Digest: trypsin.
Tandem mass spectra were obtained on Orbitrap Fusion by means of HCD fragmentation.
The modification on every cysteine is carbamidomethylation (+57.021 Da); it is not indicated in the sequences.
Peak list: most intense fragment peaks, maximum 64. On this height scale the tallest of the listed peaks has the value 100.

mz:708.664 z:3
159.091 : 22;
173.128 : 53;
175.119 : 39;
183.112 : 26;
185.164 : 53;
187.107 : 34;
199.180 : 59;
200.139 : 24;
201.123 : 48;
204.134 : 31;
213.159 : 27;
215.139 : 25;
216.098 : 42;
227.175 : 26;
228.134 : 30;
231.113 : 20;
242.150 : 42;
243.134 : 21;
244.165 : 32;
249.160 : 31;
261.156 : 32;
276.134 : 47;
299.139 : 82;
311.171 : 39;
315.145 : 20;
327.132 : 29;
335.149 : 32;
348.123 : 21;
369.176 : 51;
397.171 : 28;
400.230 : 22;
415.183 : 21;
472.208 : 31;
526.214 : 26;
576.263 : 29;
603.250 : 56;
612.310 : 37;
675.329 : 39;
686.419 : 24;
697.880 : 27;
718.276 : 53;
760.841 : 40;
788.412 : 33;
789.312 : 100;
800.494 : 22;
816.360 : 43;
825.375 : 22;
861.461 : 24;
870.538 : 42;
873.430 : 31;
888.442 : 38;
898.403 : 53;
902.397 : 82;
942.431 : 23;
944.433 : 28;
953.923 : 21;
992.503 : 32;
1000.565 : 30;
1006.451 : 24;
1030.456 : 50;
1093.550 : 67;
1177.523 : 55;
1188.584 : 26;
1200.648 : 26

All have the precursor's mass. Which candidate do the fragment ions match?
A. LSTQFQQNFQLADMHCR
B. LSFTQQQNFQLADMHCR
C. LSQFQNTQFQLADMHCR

Option C: LSQFQNTQFQLADMHCR.

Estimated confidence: very high, 99%
Labelled peaks:
173.13	a2
175.12	y1
183.11	b2-H2O
201.12	b2
311.17	b3-H2O
335.15	y2
472.21	y3
603.25	y4
718.28	y5
760.84	y12^2
789.31	y6
816.36	y13-NH3^2
898.40	y14^2
902.40	y7
953.92	y15-NH3^2
1030.46	y8
1177.52	y9